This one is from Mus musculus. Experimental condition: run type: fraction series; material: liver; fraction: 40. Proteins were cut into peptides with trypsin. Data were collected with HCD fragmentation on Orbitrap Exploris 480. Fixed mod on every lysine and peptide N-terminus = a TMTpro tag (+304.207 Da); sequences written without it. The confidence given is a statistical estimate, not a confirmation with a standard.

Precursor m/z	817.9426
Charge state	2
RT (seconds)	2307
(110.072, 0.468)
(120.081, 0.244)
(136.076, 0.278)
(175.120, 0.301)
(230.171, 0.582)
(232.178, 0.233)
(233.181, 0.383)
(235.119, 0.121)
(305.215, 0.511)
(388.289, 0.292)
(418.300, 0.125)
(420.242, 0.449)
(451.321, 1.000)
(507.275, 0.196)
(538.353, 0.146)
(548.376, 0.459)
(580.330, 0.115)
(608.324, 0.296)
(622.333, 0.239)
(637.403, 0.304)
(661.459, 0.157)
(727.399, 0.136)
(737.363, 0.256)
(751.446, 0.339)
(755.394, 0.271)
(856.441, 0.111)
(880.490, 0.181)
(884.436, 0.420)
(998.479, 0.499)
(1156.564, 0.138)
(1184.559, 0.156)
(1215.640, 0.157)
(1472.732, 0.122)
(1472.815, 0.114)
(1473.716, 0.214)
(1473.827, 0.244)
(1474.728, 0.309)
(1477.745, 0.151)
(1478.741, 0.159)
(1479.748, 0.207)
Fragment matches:
451.321 y1
637.403 y2
751.446 y3
880.490 y4
1215.640 y7
420.242 b1
507.275 b2
608.324 b3
755.394 b4
884.436 b5
998.479 b6
1184.559 b7
580.330 a3
727.399 a4
856.441 a5
1156.564 a7
120.081 F immonium
305.215 intact tag
Match: DSTFENWK
Estimated confidence: near certain, 99%
Formula: C62[13C]14H113N13[15N]4O22
Calculated mass: 1633.8597 Da
Cleavages seen: 7 of 7
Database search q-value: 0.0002